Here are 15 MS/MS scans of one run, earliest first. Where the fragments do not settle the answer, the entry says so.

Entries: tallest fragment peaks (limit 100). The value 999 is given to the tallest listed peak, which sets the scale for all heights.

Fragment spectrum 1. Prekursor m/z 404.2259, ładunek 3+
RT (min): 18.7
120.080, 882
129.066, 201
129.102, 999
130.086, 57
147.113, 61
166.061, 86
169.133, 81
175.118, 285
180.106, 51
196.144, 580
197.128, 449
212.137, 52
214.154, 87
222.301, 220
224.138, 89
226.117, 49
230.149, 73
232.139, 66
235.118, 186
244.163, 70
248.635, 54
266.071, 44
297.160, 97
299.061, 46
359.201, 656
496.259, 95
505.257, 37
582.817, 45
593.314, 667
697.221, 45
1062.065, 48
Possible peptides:
1. QIFTKPHPSR | high
Ions assigned:
  175.118 y1
  359.201 y3
  180.106 y3++
  496.259 y4
  248.635 y4++
  593.314 y5
  297.160 y5++
  224.138 b2-H2O
  214.154 a2
  212.137 int TK-H2O
  230.149 int TK
  235.118 int PH
  120.080 imm F

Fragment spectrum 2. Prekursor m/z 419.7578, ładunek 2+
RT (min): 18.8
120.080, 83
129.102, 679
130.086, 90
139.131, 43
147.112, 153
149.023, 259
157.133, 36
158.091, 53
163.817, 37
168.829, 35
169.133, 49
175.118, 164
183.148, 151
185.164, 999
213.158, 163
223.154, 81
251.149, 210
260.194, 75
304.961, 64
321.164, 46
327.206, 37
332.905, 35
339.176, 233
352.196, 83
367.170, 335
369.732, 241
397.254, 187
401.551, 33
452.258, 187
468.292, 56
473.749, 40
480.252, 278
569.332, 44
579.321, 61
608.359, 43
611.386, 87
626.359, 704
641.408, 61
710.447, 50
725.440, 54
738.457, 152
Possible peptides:
1. LVGTAHLK | very high
Ions assigned:
  147.112 y1
  260.194 y2
  397.254 y3
  468.292 y4
  569.332 y5
  626.359 y6
  213.158 b2
  579.321 b6
  129.102 y1-H2O
  130.086 y1-NH3
  185.164 a2
  223.154 int HL-CO
  251.149 int HL
  367.170 int GTAH

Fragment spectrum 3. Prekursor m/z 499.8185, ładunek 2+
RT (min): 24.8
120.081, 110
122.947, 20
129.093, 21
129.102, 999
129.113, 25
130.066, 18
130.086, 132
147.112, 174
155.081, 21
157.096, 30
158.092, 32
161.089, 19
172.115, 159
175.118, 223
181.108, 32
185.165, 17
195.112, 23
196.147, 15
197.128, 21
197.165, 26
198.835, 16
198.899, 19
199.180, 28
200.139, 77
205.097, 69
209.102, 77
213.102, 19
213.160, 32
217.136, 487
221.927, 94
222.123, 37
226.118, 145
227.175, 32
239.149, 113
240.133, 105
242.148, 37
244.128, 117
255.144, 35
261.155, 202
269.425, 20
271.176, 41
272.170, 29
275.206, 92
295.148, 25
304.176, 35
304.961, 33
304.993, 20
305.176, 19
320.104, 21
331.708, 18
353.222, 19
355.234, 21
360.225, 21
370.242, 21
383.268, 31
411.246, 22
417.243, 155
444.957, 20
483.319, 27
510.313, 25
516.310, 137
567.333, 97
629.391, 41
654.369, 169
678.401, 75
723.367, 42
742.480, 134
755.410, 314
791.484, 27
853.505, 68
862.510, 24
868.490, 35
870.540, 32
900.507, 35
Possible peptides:
1. QLKLLLDR | very low
2. KILQVLER | very low
Ions assigned (best match):
  175.118 y1
  516.310 y4
  629.391 y5
  242.148 b2
  370.242 b3
  158.092 y1-NH3
  129.113 imm R
Another precursor seems to contribute: MLTSGVVHR, charge 2, m/z 500.27; its peaks: y3 411.246, y4 510.313, y5 567.333, y7 755.410, y8 868.490

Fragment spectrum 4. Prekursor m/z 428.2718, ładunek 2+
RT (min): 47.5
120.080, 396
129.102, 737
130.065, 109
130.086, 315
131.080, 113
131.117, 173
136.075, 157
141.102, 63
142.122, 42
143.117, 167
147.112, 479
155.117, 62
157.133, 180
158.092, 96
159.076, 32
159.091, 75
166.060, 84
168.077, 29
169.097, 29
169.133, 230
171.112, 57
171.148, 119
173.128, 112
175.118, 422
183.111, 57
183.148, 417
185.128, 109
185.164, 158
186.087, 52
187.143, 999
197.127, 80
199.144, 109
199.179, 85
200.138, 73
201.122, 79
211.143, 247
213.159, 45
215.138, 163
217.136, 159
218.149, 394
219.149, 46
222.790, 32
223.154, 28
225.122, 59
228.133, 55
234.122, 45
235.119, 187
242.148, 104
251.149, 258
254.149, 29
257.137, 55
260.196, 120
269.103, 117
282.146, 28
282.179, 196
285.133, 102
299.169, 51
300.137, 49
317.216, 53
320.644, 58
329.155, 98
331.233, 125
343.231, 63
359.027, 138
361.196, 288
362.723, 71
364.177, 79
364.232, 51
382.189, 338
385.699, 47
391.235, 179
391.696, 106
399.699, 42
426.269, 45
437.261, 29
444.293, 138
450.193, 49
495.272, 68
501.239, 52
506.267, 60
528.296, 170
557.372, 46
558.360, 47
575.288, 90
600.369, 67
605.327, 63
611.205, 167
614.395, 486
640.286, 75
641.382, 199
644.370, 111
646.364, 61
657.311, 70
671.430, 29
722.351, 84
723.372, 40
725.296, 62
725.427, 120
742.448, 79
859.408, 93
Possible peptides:
1. LQGLGLVR | high
Ions assigned:
  175.118 y1
  444.293 y4
  557.372 y5
  614.395 y6
  742.448 y7
  242.148 b2
  299.169 b3
  158.092 y1-NH3
  725.427 y7-NH3
  225.122 b2-NH3
  282.146 b3-NH3

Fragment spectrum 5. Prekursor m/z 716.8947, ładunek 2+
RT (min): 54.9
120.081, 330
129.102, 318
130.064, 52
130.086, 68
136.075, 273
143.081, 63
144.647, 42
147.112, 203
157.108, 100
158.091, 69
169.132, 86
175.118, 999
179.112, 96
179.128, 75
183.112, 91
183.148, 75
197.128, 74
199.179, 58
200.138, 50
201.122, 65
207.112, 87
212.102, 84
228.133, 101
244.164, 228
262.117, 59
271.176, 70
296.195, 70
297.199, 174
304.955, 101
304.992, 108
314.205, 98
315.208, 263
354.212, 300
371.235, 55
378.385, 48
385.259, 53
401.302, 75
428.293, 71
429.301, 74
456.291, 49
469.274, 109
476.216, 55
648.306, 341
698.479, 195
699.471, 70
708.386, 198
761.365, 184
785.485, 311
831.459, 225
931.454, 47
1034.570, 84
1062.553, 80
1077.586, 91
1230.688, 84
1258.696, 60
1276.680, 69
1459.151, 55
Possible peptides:
1. RNVYDLTSIPVR | high
Ions assigned:
  175.118 y1
  371.235 y3
  785.485 y7
  1276.680 y11
  648.306 b5
  1062.553 b9
  157.108 y1-H2O
  158.091 y1-NH3
  354.212 y3-NH3
  931.454 b8-H2O
  708.386 p-NH3++
  136.075 imm Y

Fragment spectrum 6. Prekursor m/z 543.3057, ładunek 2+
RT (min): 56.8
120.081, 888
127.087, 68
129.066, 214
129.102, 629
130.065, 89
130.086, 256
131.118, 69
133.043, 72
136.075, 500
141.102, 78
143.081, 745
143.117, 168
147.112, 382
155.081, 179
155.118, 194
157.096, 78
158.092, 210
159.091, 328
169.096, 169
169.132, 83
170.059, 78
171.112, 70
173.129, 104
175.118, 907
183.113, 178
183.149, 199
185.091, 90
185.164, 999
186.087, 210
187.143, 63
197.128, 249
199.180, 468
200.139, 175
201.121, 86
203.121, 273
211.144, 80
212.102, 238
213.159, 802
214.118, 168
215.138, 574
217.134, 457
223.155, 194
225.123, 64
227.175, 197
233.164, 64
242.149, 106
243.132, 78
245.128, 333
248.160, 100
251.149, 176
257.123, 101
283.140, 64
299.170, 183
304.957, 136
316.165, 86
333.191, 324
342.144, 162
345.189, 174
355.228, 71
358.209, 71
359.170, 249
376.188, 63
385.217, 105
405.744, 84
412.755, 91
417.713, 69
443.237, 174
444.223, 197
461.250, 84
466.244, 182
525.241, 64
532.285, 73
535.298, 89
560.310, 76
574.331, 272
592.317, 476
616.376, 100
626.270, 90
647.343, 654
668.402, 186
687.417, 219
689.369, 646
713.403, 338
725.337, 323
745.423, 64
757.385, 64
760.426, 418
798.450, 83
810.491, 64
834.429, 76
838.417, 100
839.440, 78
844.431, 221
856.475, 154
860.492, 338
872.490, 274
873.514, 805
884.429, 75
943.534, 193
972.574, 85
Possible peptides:
1. AAAGQLLQWK | very high
Ions assigned:
  147.112 y1
  333.191 y2
  461.250 y3
  574.331 y4
  687.417 y5
  872.490 y7
  943.534 y8
  143.081 b2
  214.118 b3
  129.102 y1-H2O
  130.086 y1-NH3
  316.165 y2-NH3
  443.237 y3-H2O
  444.223 y3-NH3
  798.450 y6-NH3
  159.091 imm W
Another precursor seems to contribute: IVLLSANSIR, charge 2, m/z 543.33; its peaks: y1 175.118, b2 213.159, y5 560.310, y6 647.343, y7 760.426, y8 873.514, y9 972.574

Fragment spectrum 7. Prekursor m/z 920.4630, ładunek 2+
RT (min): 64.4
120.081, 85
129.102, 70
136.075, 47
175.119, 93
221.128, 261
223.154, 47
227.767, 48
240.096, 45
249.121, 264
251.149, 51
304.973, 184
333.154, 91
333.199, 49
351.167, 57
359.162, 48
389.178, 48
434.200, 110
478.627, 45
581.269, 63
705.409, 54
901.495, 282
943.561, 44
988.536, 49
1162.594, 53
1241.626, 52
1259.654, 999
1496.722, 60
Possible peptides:
1. TFANFPSSSPVSASTLAR | high
Ions assigned:
  175.119 y1
  901.495 y9
  988.536 y10
  1162.594 y12
  1259.654 y13
  249.121 b2
  434.200 b4
  581.269 b5
  1241.626 y13-H2O
  221.128 a2
  333.154 int FAN
  120.081 imm F

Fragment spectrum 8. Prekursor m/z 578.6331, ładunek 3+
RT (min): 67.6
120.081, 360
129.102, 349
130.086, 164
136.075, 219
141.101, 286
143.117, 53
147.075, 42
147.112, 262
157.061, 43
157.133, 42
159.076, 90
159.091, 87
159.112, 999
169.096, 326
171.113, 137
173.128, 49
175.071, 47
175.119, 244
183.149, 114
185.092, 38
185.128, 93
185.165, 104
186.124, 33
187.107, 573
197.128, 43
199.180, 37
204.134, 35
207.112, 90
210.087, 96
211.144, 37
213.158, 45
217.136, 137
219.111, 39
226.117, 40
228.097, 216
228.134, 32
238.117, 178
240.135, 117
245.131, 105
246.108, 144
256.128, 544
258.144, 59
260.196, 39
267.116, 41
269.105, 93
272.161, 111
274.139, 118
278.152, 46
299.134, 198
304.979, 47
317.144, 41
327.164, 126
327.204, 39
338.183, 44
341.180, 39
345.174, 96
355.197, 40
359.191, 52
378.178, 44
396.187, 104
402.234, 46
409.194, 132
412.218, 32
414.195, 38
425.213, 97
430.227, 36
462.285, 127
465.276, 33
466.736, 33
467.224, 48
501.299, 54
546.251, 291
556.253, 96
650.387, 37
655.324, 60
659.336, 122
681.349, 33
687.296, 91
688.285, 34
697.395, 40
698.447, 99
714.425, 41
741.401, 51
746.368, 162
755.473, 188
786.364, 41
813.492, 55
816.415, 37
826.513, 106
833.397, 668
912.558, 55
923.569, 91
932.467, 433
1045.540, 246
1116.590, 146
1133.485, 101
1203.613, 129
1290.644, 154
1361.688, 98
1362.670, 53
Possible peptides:
1. VSSVASSALVSSLHMMK | very high
Ions assigned:
  147.112 y1
  278.152 y2
  409.194 y3
  546.251 y4
  659.336 y5
  746.368 y6
  833.397 y7
  932.467 y8
  466.736 y8++
  1045.540 y9
  1116.590 y10
  1203.613 y11
  1290.644 y12
  1361.688 y13
  681.349 y13++
  187.107 b2
  274.139 b3
  129.102 y1-H2O
  130.086 y1-NH3
  169.096 b2-H2O
  256.128 b3-H2O
  355.197 b4-H2O
  159.112 a2
  143.117 int VA-CO
  147.075 int SS-CO
  157.061 int SS-H2O
  157.133 int AL-CO
  159.076 int AS
  171.113 int VA
  175.071 int SS
  185.128 int AL
  185.165 int LV-CO
  213.158 int LV
  228.097 int ASS-H2O
  240.135 int SVA-H2O
  246.108 int ASS
  258.144 int SVA
  269.105 int HM
  272.161 int SAL
  317.144 int ASSA
  338.183 int SLH
  345.174 int SSVA
  359.191 int SSAL
  425.213 int SSLH

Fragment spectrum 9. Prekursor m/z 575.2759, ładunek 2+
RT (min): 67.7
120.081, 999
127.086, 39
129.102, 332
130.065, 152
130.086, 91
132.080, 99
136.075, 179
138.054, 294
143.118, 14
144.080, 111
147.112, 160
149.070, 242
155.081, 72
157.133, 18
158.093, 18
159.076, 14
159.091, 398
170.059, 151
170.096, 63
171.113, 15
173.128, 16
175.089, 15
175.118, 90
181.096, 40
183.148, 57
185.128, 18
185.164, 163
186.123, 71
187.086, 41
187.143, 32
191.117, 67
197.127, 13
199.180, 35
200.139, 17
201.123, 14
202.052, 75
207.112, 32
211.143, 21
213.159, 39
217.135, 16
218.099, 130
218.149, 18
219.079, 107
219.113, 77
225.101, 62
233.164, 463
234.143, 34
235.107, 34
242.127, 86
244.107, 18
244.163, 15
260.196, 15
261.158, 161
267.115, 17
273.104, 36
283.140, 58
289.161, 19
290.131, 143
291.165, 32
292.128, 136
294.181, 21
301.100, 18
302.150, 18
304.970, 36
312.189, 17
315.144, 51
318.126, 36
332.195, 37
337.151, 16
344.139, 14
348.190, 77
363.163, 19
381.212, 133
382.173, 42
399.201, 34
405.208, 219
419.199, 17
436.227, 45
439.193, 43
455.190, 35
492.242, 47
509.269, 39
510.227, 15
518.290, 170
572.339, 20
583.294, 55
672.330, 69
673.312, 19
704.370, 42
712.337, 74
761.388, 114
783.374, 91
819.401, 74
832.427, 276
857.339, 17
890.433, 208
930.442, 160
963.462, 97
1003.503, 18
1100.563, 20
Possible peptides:
1. WMAGWLGGGSK | very high
Ions assigned:
  147.112 y1
  234.143 y2
  291.165 y3
  348.190 y4
  405.208 y5
  518.290 y6
  704.370 y7
  761.388 y8
  832.427 y9
  963.462 y10
  318.126 b2
  129.102 y1-H2O
  130.086 y1-NH3
  290.131 a2
  315.144 int AGW
  159.091 imm W

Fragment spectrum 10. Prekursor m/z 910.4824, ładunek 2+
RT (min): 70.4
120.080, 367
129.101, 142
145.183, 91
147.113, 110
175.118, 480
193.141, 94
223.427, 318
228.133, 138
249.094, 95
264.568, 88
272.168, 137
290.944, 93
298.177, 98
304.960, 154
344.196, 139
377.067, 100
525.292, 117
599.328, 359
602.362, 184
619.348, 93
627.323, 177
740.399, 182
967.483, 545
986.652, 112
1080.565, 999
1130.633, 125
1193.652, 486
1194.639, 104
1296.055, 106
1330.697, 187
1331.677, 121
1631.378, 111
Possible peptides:
1. LTFQHILSYDTVVQR | high
Ions assigned:
  175.118 y1
  602.362 y5
  967.483 y8
  1080.565 y9
  1193.652 y10
  1330.697 y11
  627.323 b5
  740.399 b6
  344.196 b3-H2O
  599.328 a5
  228.133 int VQ
  120.080 imm F

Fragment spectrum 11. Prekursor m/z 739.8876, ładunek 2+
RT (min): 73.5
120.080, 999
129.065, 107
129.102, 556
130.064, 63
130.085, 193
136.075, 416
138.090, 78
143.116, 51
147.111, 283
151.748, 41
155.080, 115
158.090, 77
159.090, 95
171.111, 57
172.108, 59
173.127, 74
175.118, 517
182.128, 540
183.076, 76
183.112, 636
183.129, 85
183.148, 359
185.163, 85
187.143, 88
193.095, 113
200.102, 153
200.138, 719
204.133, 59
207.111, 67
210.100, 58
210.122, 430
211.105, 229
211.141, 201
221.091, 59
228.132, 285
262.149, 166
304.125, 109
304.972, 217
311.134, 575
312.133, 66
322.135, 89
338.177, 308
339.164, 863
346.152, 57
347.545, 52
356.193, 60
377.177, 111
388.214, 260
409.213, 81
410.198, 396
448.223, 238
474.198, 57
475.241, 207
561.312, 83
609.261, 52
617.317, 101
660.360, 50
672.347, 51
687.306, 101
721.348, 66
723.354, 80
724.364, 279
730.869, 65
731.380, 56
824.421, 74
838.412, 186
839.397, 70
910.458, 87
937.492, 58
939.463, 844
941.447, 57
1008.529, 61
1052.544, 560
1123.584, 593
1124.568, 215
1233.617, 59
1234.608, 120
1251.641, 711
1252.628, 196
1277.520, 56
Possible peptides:
1. QVQALTNYLWSR | very high
Ions assigned:
  175.118 y1
  262.149 y2
  448.223 y3
  561.312 y4
  724.364 y5
  838.412 y6
  939.463 y7
  1052.544 y8
  1123.584 y9
  1251.641 y10
  228.132 b2
  356.193 b3
  158.090 y1-NH3
  1233.617 y10-H2O
  1234.608 y10-NH3
  617.317 y10-H2O++
  210.122 b2-H2O
  211.105 b2-NH3
  338.177 b3-H2O
  339.164 b3-NH3
  409.213 b4-H2O
  410.198 b4-NH3
  200.138 a2
  731.380 p-NH3++
  172.108 int QA-CO
  200.102 int QA
  136.075 imm Y
  159.090 imm W

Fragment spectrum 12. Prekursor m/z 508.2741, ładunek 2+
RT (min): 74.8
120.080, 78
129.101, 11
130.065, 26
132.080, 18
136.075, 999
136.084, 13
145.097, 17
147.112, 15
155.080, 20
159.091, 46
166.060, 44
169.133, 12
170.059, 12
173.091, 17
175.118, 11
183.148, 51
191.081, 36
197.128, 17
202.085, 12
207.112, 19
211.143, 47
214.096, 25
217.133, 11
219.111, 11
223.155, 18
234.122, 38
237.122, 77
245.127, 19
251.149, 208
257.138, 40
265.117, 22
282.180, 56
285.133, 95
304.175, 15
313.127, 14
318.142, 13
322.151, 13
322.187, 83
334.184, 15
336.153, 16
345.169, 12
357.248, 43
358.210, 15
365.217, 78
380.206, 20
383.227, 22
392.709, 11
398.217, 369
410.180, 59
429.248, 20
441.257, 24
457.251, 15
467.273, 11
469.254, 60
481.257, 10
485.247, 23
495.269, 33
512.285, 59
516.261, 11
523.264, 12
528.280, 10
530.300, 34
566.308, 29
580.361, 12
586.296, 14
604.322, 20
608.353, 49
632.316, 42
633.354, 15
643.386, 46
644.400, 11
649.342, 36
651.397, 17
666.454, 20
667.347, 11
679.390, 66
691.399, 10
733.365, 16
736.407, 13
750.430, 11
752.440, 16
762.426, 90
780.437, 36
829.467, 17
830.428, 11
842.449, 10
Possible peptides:
1. WWILQNR | moderate
Ions assigned:
  175.118 y1
  530.300 y4
  643.386 y5
  829.467 y6
  257.138 y4-NH3++
  345.169 a2
  159.091 imm W

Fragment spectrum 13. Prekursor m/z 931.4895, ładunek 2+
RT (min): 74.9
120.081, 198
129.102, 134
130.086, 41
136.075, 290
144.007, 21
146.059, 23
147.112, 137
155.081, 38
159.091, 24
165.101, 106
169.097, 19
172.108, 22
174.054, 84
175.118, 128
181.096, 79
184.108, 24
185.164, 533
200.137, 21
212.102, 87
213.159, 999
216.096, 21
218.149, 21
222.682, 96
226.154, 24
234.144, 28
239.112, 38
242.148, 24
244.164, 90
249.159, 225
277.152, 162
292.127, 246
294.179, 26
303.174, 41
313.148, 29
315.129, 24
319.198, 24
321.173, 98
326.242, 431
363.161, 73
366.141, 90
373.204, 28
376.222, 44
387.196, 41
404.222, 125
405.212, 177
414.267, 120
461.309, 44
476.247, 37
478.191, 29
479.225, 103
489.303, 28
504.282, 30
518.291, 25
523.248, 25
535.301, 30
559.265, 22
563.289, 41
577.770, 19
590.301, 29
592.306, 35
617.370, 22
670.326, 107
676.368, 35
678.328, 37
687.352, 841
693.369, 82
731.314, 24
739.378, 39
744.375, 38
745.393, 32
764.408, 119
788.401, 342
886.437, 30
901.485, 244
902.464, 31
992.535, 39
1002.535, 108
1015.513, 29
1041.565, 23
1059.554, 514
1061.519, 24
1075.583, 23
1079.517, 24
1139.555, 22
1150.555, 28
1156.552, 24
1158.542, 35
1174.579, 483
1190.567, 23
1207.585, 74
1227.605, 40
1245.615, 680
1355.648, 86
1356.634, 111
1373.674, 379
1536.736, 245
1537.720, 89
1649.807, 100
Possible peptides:
1. IVLYQADGTLTPWTQR | very high
Ions assigned:
  175.118 y1
  303.174 y2
  404.222 y3
  590.301 y4
  687.352 y5
  788.401 y6
  901.485 y7
  1002.535 y8
  1059.554 y9
  1174.579 y10
  1245.615 y11
  1373.674 y12
  1536.736 y13
  1649.807 y14
  213.159 b2
  326.242 b3
  489.303 b4
  387.196 y3-NH3
  670.326 y5-NH3
  1227.605 y11-H2O
  1356.634 y12-NH3
  678.328 y12-H2O++
  185.164 a2
  461.309 a4
  249.159 int LY-CO
  277.152 int LY
  292.127 int YQ
  315.129 int QAD
  363.161 int YQA
  373.204 int GTLT
  376.222 int VLY
  405.212 int LYQ
  476.247 int LYQA
  478.191 int YQAD
  504.282 int VLYQ
  136.075 imm Y
  159.091 imm W

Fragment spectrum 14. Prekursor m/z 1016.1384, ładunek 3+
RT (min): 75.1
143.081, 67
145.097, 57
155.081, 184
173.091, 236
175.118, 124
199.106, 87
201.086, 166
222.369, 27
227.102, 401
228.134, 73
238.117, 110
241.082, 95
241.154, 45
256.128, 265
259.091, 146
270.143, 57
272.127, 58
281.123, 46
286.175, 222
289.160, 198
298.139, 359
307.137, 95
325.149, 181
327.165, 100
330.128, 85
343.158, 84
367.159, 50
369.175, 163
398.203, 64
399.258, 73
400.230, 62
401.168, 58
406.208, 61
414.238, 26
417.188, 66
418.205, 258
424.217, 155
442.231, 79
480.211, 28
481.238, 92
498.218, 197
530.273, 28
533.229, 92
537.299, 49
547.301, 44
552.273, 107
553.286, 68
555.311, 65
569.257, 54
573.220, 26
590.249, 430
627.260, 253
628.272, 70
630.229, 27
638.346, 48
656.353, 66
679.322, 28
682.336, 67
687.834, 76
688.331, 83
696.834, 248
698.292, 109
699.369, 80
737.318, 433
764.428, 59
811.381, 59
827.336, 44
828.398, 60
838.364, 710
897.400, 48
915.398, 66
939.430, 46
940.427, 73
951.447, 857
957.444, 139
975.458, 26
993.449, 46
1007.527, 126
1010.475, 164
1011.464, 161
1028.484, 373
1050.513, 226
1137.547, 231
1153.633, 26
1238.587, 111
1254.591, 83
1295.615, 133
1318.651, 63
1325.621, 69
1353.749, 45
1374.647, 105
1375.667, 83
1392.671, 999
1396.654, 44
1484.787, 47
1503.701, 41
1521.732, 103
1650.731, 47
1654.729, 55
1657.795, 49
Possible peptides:
1. TALLGNEEEAPEAAEEPGTSVLTFGDENR | very high
Ions assigned:
  175.118 y1
  289.160 y2
  418.205 y3
  533.229 y4
  590.249 y5
  737.318 y6
  838.364 y7
  951.447 y8
  1050.513 y9
  1137.547 y10
  1238.587 y11
  1295.615 y12
  1392.671 y13
  696.834 y13++
  1650.731 y15
  173.091 b2
  286.175 b3
  399.258 b4
  699.369 b7
  828.398 b8
  957.444 b9
  1028.484 b10
  1254.591 b12
  1325.621 b13
  1396.654 b14
  1654.729 b16
  573.220 y5-NH3
  1374.647 y13-H2O
  687.834 y13-H2O++
  688.331 y13-NH3++
  1503.701 y14-H2O
  155.081 b2-H2O
  682.336 b7-NH3
  811.381 b8-NH3
  939.430 b9-H2O
  940.427 b9-NH3
  1011.464 b10-NH3
  145.097 a2
  1010.475 p-NH3+++
  143.081 int AA
  199.106 int PE-CO
  201.086 int EA
  227.102 int PE
  238.117 int PGT-H2O
  241.082 int EE-H2O
  256.128 int PGT
  259.091 int EE
  298.139 int EAP
  330.128 int EEA
  343.158 int PGTS
  369.175 int APEA
  401.168 int EAAE
  498.218 int PEAAE
  555.311 int PGTSVL
  627.260 int PEAAEE

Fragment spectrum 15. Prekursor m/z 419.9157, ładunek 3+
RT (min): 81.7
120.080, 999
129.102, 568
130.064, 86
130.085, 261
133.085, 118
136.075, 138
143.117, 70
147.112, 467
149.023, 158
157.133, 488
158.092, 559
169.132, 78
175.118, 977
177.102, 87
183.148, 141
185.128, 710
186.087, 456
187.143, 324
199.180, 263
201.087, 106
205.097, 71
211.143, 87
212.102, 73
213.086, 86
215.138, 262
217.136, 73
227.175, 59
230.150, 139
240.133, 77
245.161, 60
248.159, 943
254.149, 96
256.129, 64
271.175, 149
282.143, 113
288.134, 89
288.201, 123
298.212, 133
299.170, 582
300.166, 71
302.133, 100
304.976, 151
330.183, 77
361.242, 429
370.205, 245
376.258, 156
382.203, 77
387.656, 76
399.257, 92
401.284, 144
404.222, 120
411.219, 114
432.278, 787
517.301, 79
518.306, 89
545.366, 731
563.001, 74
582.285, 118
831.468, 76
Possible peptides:
1. NAIAETIIALTK | very high
Ions assigned:
  147.112 y1
  248.159 y2
  361.242 y3
  432.278 y4
  545.366 y5
  186.087 b2
  299.170 b3
  370.205 b4
  129.102 y1-H2O
  130.085 y1-NH3
  230.150 y2-H2O
  282.143 b3-NH3
  582.285 b6-H2O
  158.092 a2
  271.175 a3
  157.133 int AI-CO
  185.128 int AI
  187.143 int TI-CO
  199.180 int II-CO
  201.087 int AE
  215.138 int TI
  227.175 int II
  298.212 int IIA
  302.133 int AET
  399.257 int TIIA

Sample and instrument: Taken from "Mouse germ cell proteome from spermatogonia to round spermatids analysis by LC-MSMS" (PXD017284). Species: Mus musculus. Sample details: material: male germ cells; fraction: fraction 5. Digested with trypsin. MS/MS on Q Exactive HF, fragmentation by HCD.